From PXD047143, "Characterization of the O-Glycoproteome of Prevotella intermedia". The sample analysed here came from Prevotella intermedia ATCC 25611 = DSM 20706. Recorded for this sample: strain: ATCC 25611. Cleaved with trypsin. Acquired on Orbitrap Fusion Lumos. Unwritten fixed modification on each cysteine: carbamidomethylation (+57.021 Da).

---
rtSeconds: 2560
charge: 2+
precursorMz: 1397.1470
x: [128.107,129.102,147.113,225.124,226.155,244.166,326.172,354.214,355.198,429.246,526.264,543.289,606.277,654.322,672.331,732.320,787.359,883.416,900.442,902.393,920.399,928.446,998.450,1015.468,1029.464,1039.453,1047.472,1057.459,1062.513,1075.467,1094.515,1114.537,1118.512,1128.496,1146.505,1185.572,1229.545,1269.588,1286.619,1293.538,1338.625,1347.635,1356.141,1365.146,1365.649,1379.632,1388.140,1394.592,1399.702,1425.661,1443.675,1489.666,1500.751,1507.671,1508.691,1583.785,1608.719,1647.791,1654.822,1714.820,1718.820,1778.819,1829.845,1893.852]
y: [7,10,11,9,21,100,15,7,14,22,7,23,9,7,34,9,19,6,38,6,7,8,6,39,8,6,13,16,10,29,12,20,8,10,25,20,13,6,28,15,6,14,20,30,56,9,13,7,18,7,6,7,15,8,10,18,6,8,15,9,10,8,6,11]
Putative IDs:
1. [Acetyl]-ISTFDSGSTHAM[Oxidation]TLTAVDLDENGQPK, probability 0.80
2. anything else, probability 0.20
Assignments:
128.107  a1+
129.102  y1-H2O+
147.113  y1+
225.124  b2-H2O+
226.155  y2-H2O+
244.166  y2+
326.172  b3-H2O+
354.214  y3-H2O+
355.198  y3-NH3+
429.246  y4+
526.264  y5-NH3+
543.289  y5+
606.277  b5+
654.322  y6-H2O+
672.331  y6+
732.320  b7-H2O+
787.359  y7+
883.416  y8-NH3+
900.442  y8+
920.399  b9-H2O+
928.446  y17++
998.450  y9-NH3+
1015.468  y9+
1047.472  a10+
1057.459  b10-H2O+
1062.513  y21-CH4SO++
1075.467  b10+
1094.515  y21++
1114.537  y10+
1118.512  a11+
1128.496  b11-H2O+
1146.505  b11+
1185.572  y11+
1229.545  b12-CH4SO+
1269.588  y12-NH3+
1286.619  y12+
1293.538  b12+
1365.146  p-CH4SO++
1365.649  p-CH4SO++ isotope
1388.140  p-H2O++
1394.592  b13+
1399.702  y13+
1443.675  b14-CH4SO+
1489.666  b14-H2O+
1500.751  y14+
1507.671  b14+
1583.785  y15-CH4SO+
1608.719  b15+
1647.791  y15+
1654.822  y16-CH4SO+
1714.820  b17-CH4SO+
1718.820  y16+
1778.819  b17+
1829.845  b18-CH4SO+
1893.852  b18+